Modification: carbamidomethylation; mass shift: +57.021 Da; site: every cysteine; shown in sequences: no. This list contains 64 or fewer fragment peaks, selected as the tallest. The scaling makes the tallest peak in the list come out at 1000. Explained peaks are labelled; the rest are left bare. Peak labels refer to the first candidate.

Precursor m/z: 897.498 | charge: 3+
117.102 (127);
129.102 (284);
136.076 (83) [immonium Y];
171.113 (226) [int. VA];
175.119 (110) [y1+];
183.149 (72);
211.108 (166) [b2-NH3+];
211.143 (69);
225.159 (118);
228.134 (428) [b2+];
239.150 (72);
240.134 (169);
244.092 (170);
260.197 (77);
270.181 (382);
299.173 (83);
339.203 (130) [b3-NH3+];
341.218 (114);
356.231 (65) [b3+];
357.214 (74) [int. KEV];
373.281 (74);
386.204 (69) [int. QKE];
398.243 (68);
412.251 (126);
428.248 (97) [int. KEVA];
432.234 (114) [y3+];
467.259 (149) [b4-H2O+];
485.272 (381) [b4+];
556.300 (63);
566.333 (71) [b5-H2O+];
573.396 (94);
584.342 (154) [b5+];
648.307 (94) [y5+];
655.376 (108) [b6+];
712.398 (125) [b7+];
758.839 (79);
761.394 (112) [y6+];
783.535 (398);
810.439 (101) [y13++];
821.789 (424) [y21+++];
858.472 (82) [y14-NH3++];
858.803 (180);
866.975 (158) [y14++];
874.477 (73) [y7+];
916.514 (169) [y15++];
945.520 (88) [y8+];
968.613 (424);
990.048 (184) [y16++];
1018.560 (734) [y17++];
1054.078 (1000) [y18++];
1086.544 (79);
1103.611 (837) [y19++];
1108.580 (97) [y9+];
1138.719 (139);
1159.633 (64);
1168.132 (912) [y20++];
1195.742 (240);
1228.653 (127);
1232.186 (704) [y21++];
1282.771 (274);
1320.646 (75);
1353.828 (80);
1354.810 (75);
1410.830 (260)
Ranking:
#1 VQKEVAGFVLNRLQYAIISEAWR (99%)
Formula: C124H196N34O33
Theoretical neutral mass: 2689.4704 Da
Matched intensity: 64%
Protein: Lambda-crystallin homolog (CRYL1, Q9Y2S2)
Taxon: Homo sapiens
Measured neutral mass: 2689.472 Da

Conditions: The sample originates from Homo sapiens. Digested with trypsin. Fragmented using HCD.